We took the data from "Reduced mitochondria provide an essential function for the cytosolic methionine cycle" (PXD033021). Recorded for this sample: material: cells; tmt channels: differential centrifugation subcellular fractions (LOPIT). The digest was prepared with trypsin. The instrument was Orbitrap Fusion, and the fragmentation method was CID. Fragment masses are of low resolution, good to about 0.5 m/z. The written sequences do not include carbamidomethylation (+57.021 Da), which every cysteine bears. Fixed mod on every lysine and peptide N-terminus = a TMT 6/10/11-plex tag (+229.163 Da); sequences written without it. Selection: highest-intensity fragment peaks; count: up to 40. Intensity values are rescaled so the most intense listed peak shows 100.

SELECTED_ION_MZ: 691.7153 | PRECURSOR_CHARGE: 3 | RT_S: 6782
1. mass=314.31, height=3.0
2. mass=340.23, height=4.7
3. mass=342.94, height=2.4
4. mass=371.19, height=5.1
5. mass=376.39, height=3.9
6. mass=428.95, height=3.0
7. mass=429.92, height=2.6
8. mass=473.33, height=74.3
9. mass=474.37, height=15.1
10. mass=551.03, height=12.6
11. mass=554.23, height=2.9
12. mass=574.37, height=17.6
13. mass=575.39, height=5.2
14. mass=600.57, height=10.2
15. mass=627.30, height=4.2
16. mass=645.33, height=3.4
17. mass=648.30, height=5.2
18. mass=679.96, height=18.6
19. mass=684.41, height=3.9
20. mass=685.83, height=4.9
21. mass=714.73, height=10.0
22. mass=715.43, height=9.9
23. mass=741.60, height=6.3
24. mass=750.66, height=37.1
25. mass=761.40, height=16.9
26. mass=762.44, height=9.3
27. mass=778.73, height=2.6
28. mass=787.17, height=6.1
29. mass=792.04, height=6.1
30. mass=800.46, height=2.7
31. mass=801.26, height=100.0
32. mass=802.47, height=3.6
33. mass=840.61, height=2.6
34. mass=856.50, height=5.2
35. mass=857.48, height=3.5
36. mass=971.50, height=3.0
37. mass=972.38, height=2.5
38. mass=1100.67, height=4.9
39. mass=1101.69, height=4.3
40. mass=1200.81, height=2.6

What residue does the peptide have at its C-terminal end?
Lysine, K.

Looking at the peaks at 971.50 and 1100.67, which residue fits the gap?
Observed difference: 129.17. Matching residue: glutamate (E). Residue mass: 129.04.

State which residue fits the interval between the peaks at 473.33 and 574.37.
They sit 101.04 apart, and that matches threonine (T) (residue mass 101.05).

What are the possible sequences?
TEGPFPLEVDGGATPK (prob. 99%)

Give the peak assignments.
y1 at 376.39, y2 at 473.33, y2 isotope at 474.37, b8^2+ at 551.03, y3 at 574.37, y3 isotope at 575.39, b9^2+ at 600.57, y4 at 645.33, y5-18 at 684.41, b12^2+ at 714.73, b13^2+ at 750.66, b5 at 761.40, b5 isotope at 762.44, b14-18^2+ at 792.04, b14^2+ at 801.26, y7-18 at 856.50, b7 at 971.50, b8 at 1100.67, b8 isotope at 1101.69

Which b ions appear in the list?
b5, b7, b8, b9, b12, b13 and b14.

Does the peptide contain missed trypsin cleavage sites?
Missed cleavages: none.